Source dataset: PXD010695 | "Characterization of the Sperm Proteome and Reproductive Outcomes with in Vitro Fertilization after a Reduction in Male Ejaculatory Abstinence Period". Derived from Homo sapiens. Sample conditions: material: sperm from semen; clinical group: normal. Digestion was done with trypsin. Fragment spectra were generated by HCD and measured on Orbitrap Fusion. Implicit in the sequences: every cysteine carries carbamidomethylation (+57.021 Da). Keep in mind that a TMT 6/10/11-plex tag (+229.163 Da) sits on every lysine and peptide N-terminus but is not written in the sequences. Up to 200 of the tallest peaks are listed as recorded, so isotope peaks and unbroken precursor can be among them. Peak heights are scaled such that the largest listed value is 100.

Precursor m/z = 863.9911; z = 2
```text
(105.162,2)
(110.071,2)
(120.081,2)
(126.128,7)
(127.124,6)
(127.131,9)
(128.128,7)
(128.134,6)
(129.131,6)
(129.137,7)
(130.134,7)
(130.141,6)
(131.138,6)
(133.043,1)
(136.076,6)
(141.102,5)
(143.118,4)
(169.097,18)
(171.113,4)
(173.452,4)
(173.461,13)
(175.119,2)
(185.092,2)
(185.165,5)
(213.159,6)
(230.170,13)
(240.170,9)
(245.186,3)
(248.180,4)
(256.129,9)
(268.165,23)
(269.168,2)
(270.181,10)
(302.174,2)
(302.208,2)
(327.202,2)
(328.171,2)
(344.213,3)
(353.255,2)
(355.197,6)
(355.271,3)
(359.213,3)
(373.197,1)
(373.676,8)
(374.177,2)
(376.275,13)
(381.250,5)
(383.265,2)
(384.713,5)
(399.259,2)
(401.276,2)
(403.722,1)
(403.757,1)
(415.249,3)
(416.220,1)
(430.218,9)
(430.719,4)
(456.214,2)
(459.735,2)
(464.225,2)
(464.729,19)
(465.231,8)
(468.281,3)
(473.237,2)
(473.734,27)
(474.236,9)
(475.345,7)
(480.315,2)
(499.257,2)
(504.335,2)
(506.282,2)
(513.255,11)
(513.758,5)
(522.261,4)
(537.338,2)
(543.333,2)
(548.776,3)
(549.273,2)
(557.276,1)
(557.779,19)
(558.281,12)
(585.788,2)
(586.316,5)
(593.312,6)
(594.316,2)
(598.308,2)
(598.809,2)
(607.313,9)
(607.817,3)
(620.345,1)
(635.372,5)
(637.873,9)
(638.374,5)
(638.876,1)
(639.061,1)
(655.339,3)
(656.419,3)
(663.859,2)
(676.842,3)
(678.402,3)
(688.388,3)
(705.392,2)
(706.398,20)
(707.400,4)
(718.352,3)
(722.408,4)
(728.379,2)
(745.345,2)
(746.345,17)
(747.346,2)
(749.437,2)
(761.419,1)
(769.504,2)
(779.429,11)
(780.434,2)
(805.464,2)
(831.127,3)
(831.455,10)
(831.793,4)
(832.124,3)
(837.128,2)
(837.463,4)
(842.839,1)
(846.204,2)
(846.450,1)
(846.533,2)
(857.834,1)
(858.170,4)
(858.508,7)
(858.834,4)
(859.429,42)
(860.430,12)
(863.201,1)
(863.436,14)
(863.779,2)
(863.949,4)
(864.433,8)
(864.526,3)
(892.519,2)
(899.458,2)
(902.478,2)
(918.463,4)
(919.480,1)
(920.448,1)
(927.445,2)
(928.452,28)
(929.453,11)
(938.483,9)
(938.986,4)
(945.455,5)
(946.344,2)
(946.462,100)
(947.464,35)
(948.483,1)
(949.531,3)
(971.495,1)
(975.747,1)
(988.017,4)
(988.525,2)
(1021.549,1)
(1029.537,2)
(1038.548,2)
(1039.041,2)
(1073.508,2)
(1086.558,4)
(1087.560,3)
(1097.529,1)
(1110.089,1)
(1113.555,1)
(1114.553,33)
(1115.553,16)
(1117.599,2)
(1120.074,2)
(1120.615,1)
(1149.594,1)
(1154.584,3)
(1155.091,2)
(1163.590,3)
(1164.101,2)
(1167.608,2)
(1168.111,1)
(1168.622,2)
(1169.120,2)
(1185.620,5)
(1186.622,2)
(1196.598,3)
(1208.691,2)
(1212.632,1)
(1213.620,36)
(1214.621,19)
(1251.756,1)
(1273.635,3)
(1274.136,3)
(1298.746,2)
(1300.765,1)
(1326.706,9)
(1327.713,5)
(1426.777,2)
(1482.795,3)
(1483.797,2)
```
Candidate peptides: {"NAGNCLSPAVIVGLL": "firm, 99%"}
Elemental formula: C73[13C]4H132N19[15N]O22S
Explained intensity: 49%
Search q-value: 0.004
Protein: D-3-phosphoglycerate dehydrogenase (PHGDH, O43175)
Taxon: Homo sapiens
Specificity: one end was not made by the enzyme
Fragment ions: 126.128 = tag reporter, 127.124 = tag reporter, 127.131 = tag reporter, 128.128 = tag reporter, 128.134 = tag reporter, 129.131 = tag reporter, 129.137 = tag reporter, 130.134 = tag reporter, 130.141 = tag reporter, 131.138 = tag reporter, 133.043 = imm(C(cam)), 230.170 = tag ion, 245.186 = y(2), 256.129 = internal-SPA, 268.165 = internal-PAV, 269.168 = internal-PAV iso1, 270.181 = internal-IVG, 302.208 = y(3), 344.213 = b(1), 355.197 = internal-SPAV, 381.250 = internal-PAVI, 383.265 = y(4)-H2O, 401.276 = y(4), 415.249 = b(2), 480.315 = internal-PAVIV, 537.338 = internal-PAVIVG, 586.316 = b(4), 718.352 = a(5), 746.345 = b(5), 747.346 = b(5) iso1, 859.429 = b(6), 860.430 = b(6) iso1, 918.463 = a(7), 928.452 = b(7)-H2O, 929.453 = b(7)-H2O iso1, 946.462 = b(7), 947.464 = b(7) iso1, 1086.558 = a(9), 1087.560 = a(9) iso1, 1097.529 = b(9)-NH3, 1114.553 = b(9), 1115.553 = b(9) iso1, 1185.620 = a(10), 1186.622 = a(10) iso1, 1196.598 = b(10)-NH3, 1213.620 = b(10), 1214.621 = b(10) iso1, 1326.706 = b(11), 1327.713 = b(11) iso1, 1482.795 = b(13), 1483.797 = b(13) iso1